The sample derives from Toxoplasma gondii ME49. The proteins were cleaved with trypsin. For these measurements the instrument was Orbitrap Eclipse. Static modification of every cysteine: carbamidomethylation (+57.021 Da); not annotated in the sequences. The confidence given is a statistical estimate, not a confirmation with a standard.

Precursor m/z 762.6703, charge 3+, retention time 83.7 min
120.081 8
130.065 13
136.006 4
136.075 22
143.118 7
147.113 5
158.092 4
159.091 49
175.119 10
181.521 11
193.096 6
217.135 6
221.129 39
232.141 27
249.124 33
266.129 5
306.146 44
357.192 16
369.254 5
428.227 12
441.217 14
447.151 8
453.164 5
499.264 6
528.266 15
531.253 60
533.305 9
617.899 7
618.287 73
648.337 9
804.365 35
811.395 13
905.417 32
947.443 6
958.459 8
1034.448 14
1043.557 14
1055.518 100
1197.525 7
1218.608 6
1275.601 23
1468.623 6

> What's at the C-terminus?
It is arginine (R).

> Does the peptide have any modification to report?
No, none.

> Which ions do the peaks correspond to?
136.075 imm. Y
143.118 a2
158.092 y1-NH3
159.091 imm. W
175.119 y1
232.141 y2
266.129 y5²⁺
357.192 b3
428.227 b4
453.164 int. SSDY
499.264 b5
531.253 y5
618.287 y6
804.365 y7
905.417 y8
1034.448 y9
1197.525 y10
1468.623 y13-H2O

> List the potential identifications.
GIWAADSVSSDYETWSPSDGR
Confidence: firm, 99%
Likely co-fragmented peptide: TFGYPFYDTSLGR (2+, m/z 762.36): b2 249.124, b3 306.146, y5 533.305, y7 811.395, y8 958.459, y9 1055.518, y11 1275.601